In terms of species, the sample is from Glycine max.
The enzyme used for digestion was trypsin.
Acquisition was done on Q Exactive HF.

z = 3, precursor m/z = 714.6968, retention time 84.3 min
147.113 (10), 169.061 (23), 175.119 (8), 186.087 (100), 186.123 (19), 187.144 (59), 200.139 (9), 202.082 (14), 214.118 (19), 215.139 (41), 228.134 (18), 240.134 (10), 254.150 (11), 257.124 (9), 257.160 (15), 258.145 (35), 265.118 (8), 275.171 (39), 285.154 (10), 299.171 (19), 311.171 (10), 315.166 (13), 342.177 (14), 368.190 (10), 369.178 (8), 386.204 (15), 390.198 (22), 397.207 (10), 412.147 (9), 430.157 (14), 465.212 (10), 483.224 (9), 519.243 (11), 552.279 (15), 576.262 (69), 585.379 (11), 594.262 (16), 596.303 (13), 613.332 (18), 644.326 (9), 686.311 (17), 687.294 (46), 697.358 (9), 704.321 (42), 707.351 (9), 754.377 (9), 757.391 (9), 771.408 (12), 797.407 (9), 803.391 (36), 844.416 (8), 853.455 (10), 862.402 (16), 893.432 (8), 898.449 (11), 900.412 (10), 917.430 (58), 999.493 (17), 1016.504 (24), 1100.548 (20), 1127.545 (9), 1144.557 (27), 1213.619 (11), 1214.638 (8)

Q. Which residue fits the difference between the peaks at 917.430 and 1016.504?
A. The spacing of 99.074 matches valine (V), whose residue mass is 99.068.

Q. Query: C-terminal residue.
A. Lysine, i.e. K.

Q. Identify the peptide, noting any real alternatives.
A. ANISNLTGVQGAVNVQGEDQK
Probability: 0.99
Other candidates: none found

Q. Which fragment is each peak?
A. y(1)+ at 147.113, b(2)-NH3+ at 169.061, b(2)+ at 186.087, int(VN-CO) at 186.123, int(LT-CO) at 187.144, int(NI-CO) at 200.139, int(SN) at 202.082, int(VN) at 214.118, int(LT) at 215.139, int(NI) at 228.134, int(QGA) at 257.124, y(2)-H2O+ at 257.160, y(2)-NH3+ at 258.145, y(2)+ at 275.171, int(GVQ) at 285.154, b(3)+ at 299.171, int(NIS) at 315.166, int(NVQ) at 342.177, b(4)-H2O+ at 368.190, b(4)-NH3+ at 369.178, b(4)+ at 386.204, y(3)+ at 390.198, int(QGED) at 430.157, b(5)-NH3+ at 483.224, y(4)+ at 519.243, y(5)+ at 576.262, b(6)-NH3+ at 596.303, b(6)+ at 613.332, y(6)-H2O+ at 686.311, y(6)-NH3+ at 687.294, b(7)-NH3+ at 697.358, y(6)+ at 704.321, b(8)-NH3+ at 754.377, b(8)+ at 771.408, y(7)+ at 803.391, y(8)-NH3+ at 900.412, y(8)+ at 917.430, y(9)+ at 1016.504, y(11)-NH3+ at 1127.545, y(11)+ at 1144.557